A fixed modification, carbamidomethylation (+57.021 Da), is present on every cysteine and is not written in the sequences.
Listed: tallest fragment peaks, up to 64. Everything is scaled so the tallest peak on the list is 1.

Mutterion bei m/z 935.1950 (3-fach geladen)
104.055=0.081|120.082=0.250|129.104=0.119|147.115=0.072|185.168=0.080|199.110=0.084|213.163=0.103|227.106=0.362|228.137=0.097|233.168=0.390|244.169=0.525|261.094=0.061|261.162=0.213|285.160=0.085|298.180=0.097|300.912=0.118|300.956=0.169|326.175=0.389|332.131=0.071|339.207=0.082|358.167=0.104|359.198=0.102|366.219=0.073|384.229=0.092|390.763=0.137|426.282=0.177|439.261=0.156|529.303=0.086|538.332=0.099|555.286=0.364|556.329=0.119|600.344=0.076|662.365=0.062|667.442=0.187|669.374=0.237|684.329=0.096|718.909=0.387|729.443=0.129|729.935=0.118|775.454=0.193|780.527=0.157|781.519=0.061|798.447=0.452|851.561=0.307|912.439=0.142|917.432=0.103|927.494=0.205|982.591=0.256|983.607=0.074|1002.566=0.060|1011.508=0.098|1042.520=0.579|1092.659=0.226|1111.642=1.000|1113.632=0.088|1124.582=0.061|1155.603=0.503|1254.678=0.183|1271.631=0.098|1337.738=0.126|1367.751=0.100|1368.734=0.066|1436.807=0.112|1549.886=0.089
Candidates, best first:
1. RVAIAGVLAMEPEVLVLDEPTAGLDPK (99%)
PTMs: none
Molecular formula: C125H211N31O39S
Mass error: +15.3 ppm
Bonds covered: 17 of 26
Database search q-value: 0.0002
From protein: Energy-coupling factor transporter ATP-binding protein EcfA2 (RAK27_12345, A0AAW9JVX3)
Organism: Carnobacterium maltaromaticum
Peak annotations:
ion	m/z
Imm-M	104.06
b2-NH3++	120.08
y1-H2O	129.10
y1	147.12
VL-CO internal	185.17
PT internal	199.11
VL internal	213.16
EP internal	227.11
AGV internal	228.14
y2	244.17
ME internal	261.09
PEV internal	326.18
AME internal	332.13
LDE internal	358.17
y3	359.20
b8++	390.76
b9++	426.28
PEVL internal	439.26
y5	529.30
PEVLV internal	538.33
PTAGLD internal	555.29
b11++	556.33
y6	600.34
b7	667.44
b13++	669.37
b14++	718.91
b15++	775.45
b8	780.53
y8	798.45
b9	851.56
y9	927.49
b10	982.59
y10	1042.52
b11	1111.64
y11	1155.60
y12	1254.68
b13	1337.74
y13	1367.75
b14	1436.81
b15	1549.89

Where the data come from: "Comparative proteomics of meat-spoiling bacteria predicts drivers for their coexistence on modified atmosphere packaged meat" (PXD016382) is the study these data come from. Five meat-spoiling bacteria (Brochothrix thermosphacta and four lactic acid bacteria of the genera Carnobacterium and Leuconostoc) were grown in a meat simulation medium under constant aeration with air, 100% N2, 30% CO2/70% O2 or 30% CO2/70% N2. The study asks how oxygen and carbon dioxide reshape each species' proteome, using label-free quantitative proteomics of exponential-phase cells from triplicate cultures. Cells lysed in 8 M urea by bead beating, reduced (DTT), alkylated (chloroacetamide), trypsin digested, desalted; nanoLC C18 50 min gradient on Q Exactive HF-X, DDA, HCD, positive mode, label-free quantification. Experimental condition: material: bacterial cells; medium: meat simulation medium; time: exponential growth phase. Proteolysis: trypsin. Acquisition: HCD on Q Exactive HF-X.